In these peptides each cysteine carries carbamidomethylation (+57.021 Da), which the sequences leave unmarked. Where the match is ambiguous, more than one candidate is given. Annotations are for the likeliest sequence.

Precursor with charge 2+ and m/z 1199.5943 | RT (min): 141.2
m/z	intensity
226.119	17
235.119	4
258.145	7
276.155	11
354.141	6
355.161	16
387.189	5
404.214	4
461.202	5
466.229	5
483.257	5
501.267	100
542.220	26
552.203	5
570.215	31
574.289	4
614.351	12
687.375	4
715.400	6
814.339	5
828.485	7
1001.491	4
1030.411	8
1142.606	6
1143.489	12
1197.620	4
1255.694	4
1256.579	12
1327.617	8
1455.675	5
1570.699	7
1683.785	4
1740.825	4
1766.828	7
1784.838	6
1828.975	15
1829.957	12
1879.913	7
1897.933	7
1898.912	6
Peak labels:
501.267: y4
570.215: b5
542.220: a5
226.119: internal PQ
355.161: internal PQE
1828.975: y16
1143.489: b10
614.351: y5
1256.579: b11
276.155: y2
1030.411: b9
1327.617: b12
1766.828: b16-H2O
1897.933: b17
828.485: y7
258.145: y2-H2O
1570.699: b14
1879.913: b17-H2O
1142.606: y10
715.400: y6
1784.838: b16
354.141: internal SEH
814.339: b7
483.257: y4-H2O
461.202: internal PFSE
1455.675: b13
552.203: b5-H2O
387.189: y3-NH3
574.289: internal PFSEI
235.119: internal HP
1255.694: y11
687.375: internal PFSEIL
1683.785: b15
404.214: y3
Best hit: TDSEHPFSEILAQDLTLPQEK
Conf.: 0.99
Alternatives: none close
Formula: C105H164N26O38
Calculated monoisotopic mass: 2397.1700 Da
Taxon: Caenorhabditis elegans

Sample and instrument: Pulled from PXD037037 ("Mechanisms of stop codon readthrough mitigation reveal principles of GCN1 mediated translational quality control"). The study covers Caenorhabditis elegans and Homo sapiens. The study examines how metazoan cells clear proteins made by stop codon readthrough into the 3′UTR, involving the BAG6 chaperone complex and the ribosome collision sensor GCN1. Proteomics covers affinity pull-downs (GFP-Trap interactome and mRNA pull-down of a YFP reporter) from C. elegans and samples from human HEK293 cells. Digestion of the proteins employed trypsin. Mass spectrometer: Q Exactive HF. Fragmentation method: HCD.